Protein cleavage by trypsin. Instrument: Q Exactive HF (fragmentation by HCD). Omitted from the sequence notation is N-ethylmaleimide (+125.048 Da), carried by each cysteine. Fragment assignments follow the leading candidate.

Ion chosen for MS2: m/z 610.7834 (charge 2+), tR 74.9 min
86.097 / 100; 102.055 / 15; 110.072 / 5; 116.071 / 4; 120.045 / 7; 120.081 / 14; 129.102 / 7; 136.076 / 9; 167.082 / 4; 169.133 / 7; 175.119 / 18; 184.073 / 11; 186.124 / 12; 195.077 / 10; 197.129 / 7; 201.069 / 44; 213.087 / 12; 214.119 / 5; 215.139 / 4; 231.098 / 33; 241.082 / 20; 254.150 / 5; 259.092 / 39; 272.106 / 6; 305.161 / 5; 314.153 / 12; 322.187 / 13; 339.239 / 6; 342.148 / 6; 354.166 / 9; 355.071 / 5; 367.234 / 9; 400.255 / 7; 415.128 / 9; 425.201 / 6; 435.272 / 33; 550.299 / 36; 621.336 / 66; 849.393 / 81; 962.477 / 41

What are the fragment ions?
175.12 is y1 +R, 322.19 is y2 +F, 435.27 is y3 +L, 550.30 is y4 +D, 621.34 is y5 +A, 849.39 is y6 +C, 425.20 is y6++, 962.48 is y7 +L, 259.09 is b2 +EE, 305.16 is y2-NH3, 241.08 is b2-H2O, 354.17 is b3-H2O, 102.06 is a1, 231.10 is a2, 314.15 is internal LC-CO, 342.15 is internal LC, 415.13 is internal CAD, 86.10 is L/I immonium, 120.08 is F immonium

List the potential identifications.
EELCADLFR
Probability correct: 99%
Close rivals: none close

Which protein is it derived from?
Heat shock protein hsp-1 (hsp-1, P09446), residues 304 to 312; it is shared, with other genes numbering 2.

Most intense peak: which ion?
m/z 86.097: L/I immonium, the immonium ion of leucine or isoleucine.

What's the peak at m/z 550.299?
m/z 550.299, ion y4, the last 4 residues (DLFR), charge 1+.